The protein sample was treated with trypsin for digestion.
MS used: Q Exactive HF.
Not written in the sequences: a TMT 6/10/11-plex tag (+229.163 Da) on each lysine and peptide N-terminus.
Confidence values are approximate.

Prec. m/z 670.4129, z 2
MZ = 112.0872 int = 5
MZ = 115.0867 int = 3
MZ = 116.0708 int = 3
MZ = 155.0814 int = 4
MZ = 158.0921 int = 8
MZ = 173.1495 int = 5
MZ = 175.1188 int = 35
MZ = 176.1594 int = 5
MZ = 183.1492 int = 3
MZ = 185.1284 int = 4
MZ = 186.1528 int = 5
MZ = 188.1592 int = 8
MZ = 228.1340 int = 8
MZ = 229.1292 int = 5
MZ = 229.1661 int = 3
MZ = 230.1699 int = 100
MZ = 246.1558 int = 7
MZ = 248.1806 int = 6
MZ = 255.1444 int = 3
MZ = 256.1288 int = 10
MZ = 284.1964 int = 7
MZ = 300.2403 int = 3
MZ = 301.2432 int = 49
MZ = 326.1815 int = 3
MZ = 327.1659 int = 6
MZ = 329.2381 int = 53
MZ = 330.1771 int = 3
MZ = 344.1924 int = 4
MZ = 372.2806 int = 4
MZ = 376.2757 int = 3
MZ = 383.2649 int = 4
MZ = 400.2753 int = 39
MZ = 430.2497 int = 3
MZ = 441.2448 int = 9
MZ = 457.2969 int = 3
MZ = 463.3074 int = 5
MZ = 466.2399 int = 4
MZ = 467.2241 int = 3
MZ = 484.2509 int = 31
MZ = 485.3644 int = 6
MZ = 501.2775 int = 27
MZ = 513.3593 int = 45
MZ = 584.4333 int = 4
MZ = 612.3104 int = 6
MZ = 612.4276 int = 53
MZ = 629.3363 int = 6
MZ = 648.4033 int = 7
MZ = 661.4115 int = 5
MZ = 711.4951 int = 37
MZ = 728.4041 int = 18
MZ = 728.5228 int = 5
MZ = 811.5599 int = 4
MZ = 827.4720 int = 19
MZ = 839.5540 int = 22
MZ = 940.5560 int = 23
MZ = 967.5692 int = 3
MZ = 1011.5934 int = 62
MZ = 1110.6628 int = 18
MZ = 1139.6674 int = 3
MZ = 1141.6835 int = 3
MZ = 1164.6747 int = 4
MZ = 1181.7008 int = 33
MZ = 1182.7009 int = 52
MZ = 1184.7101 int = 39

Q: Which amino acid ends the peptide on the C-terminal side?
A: Arginine (R)

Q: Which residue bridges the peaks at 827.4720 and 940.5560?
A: With a residue mass of 113.0841, leucine or isoleucine (L/I) matches the gap of 113.0840.

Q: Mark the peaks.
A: {"175.12": "y1", "246.16": "y2", "501.28": "y5", "629.34": "y6", "728.40": "y7", "827.47": "y8", "940.56": "y9", "1011.59": "y10", "329.24": "b1", "400.28": "b2", "513.36": "b3", "612.43": "b4", "711.50": "b5", "839.55": "b6", "158.09": "y1-17", "229.13": "y2-17", "330.18": "y3-17", "484.25": "y5-17", "612.31": "y6-17", "301.24": "a1", "372.28": "a2", "485.36": "a3", "584.43": "a4", "811.56": "a6", "661.41": "prec-18^2", "155.08": "PG internal", "185.13": "AL internal", "228.13": "VQ internal", "256.13": "PGT internal", "284.20": "ALV internal", "327.17": "PGTA internal", "383.26": "ALVV internal", "112.09": "imm R-17", "230.17": "tag ion"}

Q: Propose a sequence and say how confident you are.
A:
- VALVVQPGTAR: 0.99

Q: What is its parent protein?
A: Syntaxin 4 (STX4, A0A9L0RQQ1), residues 23 to 33.

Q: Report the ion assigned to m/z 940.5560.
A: The peak at m/z 940.5560 is y9: the last 9 residues (LVVQPGTAR), charge 1+.